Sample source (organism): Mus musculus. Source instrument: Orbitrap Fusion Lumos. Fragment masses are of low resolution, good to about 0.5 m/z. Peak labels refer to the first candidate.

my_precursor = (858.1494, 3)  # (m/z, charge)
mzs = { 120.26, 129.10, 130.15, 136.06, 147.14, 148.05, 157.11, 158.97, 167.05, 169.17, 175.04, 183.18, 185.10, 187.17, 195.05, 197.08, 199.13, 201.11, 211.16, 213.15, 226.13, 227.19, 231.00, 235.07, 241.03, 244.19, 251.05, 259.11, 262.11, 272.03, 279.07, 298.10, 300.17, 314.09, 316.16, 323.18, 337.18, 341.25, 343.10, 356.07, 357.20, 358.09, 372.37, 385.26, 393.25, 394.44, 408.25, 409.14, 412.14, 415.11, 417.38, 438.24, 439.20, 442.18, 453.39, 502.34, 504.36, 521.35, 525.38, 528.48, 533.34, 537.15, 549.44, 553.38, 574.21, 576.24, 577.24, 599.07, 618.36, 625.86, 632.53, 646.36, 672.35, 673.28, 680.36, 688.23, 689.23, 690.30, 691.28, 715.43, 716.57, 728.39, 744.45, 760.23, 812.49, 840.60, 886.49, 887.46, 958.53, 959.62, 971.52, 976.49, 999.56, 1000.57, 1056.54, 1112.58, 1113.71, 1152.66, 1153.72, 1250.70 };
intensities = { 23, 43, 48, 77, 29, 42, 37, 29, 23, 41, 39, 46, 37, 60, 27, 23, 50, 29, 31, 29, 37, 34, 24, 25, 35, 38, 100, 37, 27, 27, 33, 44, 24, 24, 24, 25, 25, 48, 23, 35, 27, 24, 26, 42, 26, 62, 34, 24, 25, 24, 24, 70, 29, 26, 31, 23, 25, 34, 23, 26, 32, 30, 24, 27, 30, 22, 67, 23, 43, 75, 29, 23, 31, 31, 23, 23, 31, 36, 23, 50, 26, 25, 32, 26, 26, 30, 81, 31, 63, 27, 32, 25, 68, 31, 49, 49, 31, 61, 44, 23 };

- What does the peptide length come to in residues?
  Its length is 24 residues.

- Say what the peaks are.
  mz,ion
147.14,y(1)
244.19,y(2)
341.25,y(3)
438.24,y(4)
1056.54,y(9)
1250.70,y(11)
235.07,b(2)
167.05,b(3)^2
690.30,b(7)
394.44,b(8)^2
886.49,b(9)
999.56,b(10)
1112.58,b(11)
129.10,y(1)-H2O
226.13,y(2)-H2O
323.18,y(3)-H2O
958.53,y(9)-H3PO4
1152.66,y(11)-H3PO4
314.09,b(3)-H2O
672.35,b(7)-H2O
887.46,b(9) iso1
1000.57,b(10) iso1
1113.71,b(11) iso1
1153.72,y(11)-H3PO4 iso1

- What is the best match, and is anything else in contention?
  1) HPPSLGTPVLLPLPPPQLLS[Phospho]PPPK 0.98

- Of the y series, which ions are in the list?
  y1, y2, y3, y4, y9 and y11.

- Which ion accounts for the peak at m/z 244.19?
  The ion observed at m/z 244.19 is y(2). It represents the last 2 residues (PK), charge 1+.

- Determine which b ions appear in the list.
  b2, b3, b7, b8, b9, b10 and b11.